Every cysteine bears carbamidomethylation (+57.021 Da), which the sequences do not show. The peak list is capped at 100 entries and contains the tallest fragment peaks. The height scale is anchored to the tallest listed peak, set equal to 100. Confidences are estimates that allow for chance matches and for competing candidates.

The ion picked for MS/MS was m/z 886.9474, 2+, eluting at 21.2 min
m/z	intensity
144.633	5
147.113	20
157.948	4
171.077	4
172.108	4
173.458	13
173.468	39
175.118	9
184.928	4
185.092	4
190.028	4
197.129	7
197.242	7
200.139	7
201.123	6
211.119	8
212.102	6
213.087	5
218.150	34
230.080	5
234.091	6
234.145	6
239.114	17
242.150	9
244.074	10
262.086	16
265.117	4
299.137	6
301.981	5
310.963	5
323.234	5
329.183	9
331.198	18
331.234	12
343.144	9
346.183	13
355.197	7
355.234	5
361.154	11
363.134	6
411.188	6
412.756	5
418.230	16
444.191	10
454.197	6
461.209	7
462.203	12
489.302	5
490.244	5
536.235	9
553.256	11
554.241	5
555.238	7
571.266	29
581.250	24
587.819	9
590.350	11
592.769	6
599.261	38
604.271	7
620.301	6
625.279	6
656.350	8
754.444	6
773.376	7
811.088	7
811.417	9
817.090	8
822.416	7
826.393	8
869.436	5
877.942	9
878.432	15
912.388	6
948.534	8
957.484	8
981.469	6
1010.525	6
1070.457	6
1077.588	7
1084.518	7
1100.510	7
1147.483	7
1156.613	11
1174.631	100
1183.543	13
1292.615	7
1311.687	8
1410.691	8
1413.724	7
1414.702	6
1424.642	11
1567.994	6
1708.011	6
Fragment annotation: 147.11 [y(1)] | 200.14 [y(2)-H2O] | 201.12 [y(2)-NH3] | 211.12 [int TH-CO] | 218.15 [y(2)] | 234.09 [a(2)] | 239.11 [int TH] | 244.07 [b(2)-H2O] | 262.09 [b(2)] | 331.23 [y(3)] | 343.14 [b(3)-H2O] | 361.15 [b(3)] | 444.19 [b(4)-H2O] | 462.20 [b(4)] | 489.30 [y(5)] | 571.27 [a(5)] | 581.25 [b(5)-H2O] | 587.82 [y(12)^2+] | 590.35 [y(6)] | 599.26 [b(5)] | 656.35 [y(13)^2+] | 877.94 [p-H2O^2+] | 878.43 [p-NH3^2+] | 912.39 [b(8)] | 948.53 [y(10)] | 1070.46 [b(10)] | 1077.59 [y(11)] | 1156.61 [y(12)-H2O] | 1174.63 [y(12)] | 1183.54 [b(11)] | 1311.69 [y(13)] | 1424.64 [b(14)-H2O]
Plausible peptides:
  CTVTHPESGTLTGTIAK, high
Modifications: only the fixed ones
Formula: C74H125N21O27S
Monoisotopic mass: 1771.8774 Da
Precursor mass error: +1.6 ppm
Matched intensity: 52%
Backbone bonds with an ion: 13 of 16
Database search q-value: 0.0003
Measured neutral mass: 1771.880 Da
Order not fixed by the main ion series: C1-T2, G9-T10, G13-T14

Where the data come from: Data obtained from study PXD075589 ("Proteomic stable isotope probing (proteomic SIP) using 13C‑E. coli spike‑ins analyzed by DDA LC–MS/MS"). The sample: organism: mouse gut microbiome with Escherichia coli spike-in; material: feces peptides spiked with E. coli peptides; treatment: 13C-labeled E. coli peptide spike-in; dose: 2 atom% 13C. Proteins were cut into peptides with trypsin. Peptides were fragmented with HCD and the spectra were recorded on Orbitrap Fusion.